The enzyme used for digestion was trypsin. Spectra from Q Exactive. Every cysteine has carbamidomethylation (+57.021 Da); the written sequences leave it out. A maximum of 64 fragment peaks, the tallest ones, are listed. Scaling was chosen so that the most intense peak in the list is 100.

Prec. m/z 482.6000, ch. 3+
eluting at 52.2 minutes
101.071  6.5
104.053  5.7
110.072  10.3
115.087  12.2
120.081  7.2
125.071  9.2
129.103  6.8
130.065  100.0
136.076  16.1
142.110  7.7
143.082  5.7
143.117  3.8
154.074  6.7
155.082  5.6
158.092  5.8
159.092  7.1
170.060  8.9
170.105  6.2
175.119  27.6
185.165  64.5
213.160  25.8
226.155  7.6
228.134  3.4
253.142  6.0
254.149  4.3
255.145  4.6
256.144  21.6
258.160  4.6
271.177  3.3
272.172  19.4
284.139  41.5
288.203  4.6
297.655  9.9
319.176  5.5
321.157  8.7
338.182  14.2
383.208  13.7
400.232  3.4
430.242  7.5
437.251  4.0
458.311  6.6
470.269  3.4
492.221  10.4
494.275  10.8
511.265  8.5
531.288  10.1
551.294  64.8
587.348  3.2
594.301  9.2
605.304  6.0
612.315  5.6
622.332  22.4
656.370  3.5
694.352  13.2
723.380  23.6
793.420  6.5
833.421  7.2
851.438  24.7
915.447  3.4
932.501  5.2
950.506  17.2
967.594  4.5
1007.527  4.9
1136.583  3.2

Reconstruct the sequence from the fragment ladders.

Precursor m/z 482.6000 at 3+ works out to 1444.778 Da neutral mass.

y ladder, read from the C-terminal end, beginning with water plus a proton (19.018):
y1 175.119: +156.101 = R
y2 338.182: +163.063 = Y
y3 437.251: +99.069 = V
y4 494.275: +57.024 = G
y5 551.294: +57.019 = G
y6 622.332: +71.038 = A
y7 723.380: +101.048 = T
y8 851.438: +128.058 = Q
y9 950.506: +99.068 = V
y10 1136.583: +186.077 = W
Between the last y ion and the whole peptide (MH+): 309.20 = a gap of unknown composition

These steps get as far as <309.20>WVQTAGGVYR, leaving the gaps open.

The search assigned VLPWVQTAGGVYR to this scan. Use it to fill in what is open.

Gap 309.20 -> VLP (309.205)
Its calculated mass is 1444.783 Da, and the precursor gives 1444.778.

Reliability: 99%
Fragment ions:
101.07 → imm. Q
136.08 → imm. Y
158.09 → y(1)-NH3
159.09 → imm. W
175.12 → y(1)
185.17 → a(2)
213.16 → b(2)
228.13 → internal VQ
256.14 → internal PW-CO
284.14 → internal PW
321.16 → y(2)-NH3
338.18 → y(2)
383.21 → internal PWV
437.25 → y(3)
494.28 → y(4)
511.27 → internal PWVQ
551.29 → y(5)
605.30 → y(6)-NH3
612.32 → internal PWVQT
622.33 → y(6)
723.38 → y(7)
833.42 → y(8)-H2O
851.44 → y(8)
932.50 → y(9)-H2O
950.51 → y(9)
1136.58 → y(10)
Apparently also in the isolation window: AAGVGWIVYTSAPR, 3+, precursor 483.26. Ions: b(2) 143.08, y(2) 272.17, y(4) 430.24, y(5) 531.29, y(6) 694.35, y(7) 793.42